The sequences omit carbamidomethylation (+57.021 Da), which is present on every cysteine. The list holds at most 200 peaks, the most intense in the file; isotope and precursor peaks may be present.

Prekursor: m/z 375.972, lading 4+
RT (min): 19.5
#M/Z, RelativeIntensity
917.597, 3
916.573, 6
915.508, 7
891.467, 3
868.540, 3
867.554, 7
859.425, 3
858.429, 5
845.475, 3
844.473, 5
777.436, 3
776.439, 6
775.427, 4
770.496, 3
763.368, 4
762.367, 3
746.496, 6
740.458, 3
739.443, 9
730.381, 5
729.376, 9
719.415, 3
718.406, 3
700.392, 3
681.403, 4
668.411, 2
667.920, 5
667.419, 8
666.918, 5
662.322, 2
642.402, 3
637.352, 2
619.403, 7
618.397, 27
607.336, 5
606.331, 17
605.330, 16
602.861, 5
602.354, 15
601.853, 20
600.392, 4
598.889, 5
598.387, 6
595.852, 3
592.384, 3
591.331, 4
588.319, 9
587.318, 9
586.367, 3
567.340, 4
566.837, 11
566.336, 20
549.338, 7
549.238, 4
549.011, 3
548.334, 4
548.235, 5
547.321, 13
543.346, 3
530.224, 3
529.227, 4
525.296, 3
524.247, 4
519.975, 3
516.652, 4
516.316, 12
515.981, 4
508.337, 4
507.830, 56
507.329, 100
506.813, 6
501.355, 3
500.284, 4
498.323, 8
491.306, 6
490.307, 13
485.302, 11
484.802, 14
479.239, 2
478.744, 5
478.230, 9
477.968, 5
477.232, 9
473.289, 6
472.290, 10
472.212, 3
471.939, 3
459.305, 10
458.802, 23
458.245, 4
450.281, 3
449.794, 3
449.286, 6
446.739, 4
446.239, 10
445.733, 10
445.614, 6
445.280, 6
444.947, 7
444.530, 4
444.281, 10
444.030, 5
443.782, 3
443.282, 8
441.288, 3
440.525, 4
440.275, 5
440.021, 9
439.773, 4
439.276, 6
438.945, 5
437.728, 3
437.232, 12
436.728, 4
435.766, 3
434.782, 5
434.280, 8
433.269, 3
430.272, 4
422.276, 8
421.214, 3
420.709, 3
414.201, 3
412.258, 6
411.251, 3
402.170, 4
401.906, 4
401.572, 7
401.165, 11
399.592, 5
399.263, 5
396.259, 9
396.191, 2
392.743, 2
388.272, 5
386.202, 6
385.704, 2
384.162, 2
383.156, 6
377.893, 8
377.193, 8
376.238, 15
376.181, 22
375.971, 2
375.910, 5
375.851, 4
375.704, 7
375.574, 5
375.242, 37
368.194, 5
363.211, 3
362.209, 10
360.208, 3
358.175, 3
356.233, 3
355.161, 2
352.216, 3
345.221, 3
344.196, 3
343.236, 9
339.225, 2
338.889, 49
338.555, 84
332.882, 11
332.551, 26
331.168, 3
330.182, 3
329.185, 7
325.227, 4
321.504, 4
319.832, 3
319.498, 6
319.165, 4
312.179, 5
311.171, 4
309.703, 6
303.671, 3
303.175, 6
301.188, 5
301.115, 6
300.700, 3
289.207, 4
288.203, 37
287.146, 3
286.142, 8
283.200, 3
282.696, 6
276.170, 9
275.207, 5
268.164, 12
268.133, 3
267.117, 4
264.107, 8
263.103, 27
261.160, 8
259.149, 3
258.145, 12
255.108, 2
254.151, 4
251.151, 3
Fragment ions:
288.203,y2+ +LR
500.284,y4+ +PD
392.743,y6++ +KR
449.286,y7++ +L
484.802,y8++ +A
566.336,y9++ +Y
377.893,y9+++
601.853,y10++ +A
401.572,y10+++
386.202,y3-NH3+
375.971,prec++++
289.207,y2+ iso1
401.906,y10+++ iso1
485.302,y8++ iso1
566.837,y9++ iso1
567.340,y9++ iso2
602.354,y10++ iso1
602.861,y10++ iso2
First choice: ANIAYALKRPDLR - highly likely, 90%
Modifications: none; Chemical formula: C67H113N21O18; Monoisotopic mass: 1499.8572 Da; Order not fixed by the main ion series: A1-I3, K8-R9, P10-D11, L12-R13
Probably co-isolated: IPGLKPVFKK/3 at m/z 376.25, with b3+ 268.164, y2+ 275.207, y3+ 422.276, y5+ 618.397, y6+ 746.496

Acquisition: The sample derives from Myxococcus xanthus. Experimental condition: material: cells; treatment: biotin 100 µM and cephalexin 35 µg/ml; time: 4 h; medium: 1% CTT liquid medium; extract: streptavidin enrichment of biotinylated proteins, on-bead tryptic digest. Proteolytic enzyme: trypsin. The instrument in this experiment was Orbitrap Exploris 480; ions were fragmented by HCD.